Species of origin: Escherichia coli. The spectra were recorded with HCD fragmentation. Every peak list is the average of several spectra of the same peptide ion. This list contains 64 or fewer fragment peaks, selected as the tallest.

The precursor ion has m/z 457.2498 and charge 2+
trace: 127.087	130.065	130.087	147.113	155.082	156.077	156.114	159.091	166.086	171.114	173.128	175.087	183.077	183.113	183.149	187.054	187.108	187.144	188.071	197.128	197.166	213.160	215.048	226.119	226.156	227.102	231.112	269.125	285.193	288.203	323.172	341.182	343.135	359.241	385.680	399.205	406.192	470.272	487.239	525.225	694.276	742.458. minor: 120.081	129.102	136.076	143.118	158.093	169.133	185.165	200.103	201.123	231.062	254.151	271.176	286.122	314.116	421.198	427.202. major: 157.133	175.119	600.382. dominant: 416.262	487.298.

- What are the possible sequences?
  C[+39.9949]AVIAGALR (0.99)

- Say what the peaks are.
  175.12 is y1, 288.20 is y2, 359.24 is y3, 416.26 is y4, 487.30 is y5, 600.38 is y6, 215.05 is b2, 314.12 is b3, 427.20 is b4, 158.09 is y1-NH3, 271.18 is y2-NH3, 470.27 is y5-NH3, 187.05 is a2, 286.12 is a3, 399.21 is a4, 143.12 is internal AV-CO, 171.11 is internal AV, 185.17 is internal VI-CO, 200.10 is internal AGA, 213.16 is internal VI

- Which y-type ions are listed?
  y1, y2, y3, y4, y5 and y6.

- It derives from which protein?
  Protoporphyrinogen IX dehydrogenase [quinone] (hemG, P0ACB4), residues 119 to 127.